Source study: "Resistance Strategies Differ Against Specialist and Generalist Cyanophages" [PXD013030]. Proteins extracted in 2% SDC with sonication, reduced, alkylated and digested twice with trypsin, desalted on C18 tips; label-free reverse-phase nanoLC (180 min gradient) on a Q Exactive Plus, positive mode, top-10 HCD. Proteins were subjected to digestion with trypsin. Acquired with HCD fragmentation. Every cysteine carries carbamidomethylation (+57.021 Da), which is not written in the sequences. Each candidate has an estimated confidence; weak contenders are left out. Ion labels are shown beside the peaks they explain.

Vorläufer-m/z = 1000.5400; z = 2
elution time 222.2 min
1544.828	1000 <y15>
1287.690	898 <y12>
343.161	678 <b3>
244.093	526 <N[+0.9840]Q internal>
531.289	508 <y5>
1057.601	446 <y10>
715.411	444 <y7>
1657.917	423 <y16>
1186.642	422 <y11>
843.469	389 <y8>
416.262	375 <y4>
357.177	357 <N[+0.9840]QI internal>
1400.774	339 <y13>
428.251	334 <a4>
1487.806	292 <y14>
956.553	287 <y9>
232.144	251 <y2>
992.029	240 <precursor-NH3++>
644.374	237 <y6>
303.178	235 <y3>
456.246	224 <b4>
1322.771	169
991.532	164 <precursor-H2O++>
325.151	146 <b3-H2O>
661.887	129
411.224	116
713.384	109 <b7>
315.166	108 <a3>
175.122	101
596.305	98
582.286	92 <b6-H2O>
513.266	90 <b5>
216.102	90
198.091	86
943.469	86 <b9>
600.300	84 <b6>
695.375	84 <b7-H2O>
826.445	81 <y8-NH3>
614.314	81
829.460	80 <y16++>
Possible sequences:
1. VN[+0.9840]QIGSLTETLQAIDLAGR (95%)
Modified residues: deamidation on N2
Molecular formula: C85H146N24O31
Monoisotopic mass: 1999.0586 Da
Error: +3.4 ppm
Bonds covered: 15 of 18
Stretches of unproven order: V1-Q3, G18-R19